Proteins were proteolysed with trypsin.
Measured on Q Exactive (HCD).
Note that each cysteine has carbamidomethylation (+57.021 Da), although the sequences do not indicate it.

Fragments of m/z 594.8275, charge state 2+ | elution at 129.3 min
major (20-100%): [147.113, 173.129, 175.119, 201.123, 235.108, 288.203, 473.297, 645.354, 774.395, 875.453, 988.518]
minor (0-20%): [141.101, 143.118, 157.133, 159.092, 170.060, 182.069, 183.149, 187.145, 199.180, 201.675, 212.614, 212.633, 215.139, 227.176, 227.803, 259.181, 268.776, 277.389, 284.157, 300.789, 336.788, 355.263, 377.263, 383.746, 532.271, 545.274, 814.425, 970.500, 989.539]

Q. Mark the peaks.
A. 175.119 -> y1 +R, 288.203 -> y2 +L, 532.271 -> y4 +ED, 645.354 -> y5 +I, 774.395 -> y6 +E, 875.453 -> y7 +T, 988.518 -> y8 +L, 201.123 -> b2 +SL, 173.129 -> a2, 187.145 -> int. LT-CO, 199.180 -> int. LL-CO, 215.139 -> int. LT, 227.176 -> int. LL

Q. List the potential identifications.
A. SLLTEIEDLR
ID confidence: 99%